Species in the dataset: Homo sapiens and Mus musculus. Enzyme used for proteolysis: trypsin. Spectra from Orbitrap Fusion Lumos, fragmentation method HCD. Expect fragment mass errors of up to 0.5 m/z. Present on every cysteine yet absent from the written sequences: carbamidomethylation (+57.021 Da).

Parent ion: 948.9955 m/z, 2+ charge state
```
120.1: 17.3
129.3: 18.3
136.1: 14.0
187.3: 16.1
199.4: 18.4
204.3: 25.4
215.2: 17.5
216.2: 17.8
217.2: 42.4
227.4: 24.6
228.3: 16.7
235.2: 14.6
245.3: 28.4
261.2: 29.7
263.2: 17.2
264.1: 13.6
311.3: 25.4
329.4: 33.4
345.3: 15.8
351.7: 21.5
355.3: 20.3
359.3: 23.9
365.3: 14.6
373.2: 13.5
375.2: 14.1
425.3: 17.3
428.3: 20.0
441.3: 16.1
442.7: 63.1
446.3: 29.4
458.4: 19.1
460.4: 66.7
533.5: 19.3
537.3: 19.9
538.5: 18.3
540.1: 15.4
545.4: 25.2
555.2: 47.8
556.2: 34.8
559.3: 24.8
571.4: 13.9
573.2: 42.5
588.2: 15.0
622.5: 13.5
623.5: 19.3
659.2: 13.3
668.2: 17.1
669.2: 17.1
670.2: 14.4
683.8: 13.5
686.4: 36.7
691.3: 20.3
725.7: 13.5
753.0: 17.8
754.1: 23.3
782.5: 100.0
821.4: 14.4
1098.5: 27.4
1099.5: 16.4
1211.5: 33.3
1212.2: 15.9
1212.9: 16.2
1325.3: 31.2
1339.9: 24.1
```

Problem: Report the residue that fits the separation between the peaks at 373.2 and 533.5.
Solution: The difference is 160.3, which corresponds to cysteine (C) with carbamidomethylation, residue mass 160.0.

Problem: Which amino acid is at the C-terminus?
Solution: The residue is lysine (K).

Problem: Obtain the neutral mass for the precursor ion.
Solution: With 1.00728 as the proton mass, (m/z − 1.00728) × 2 = 1895.976 Da.

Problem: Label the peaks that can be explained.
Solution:
y3	373.2
y4	533.5
y6	821.4
y8	1098.5
y9	1211.5
b2	245.3
b3	359.3
b4	460.4
b5	573.2
b6	686.4
y1-H2O	129.3
y3-H2O	355.3
b5-H2O	555.2
b7-NH3	782.5
a2	217.2
a5	545.4
Imm-Y	136.1
y8 13C	1099.5

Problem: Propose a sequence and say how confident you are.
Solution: MINTLILNYCQCLLK (confidence 99%)

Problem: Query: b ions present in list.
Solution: b2, b3, b4, b5 and b6.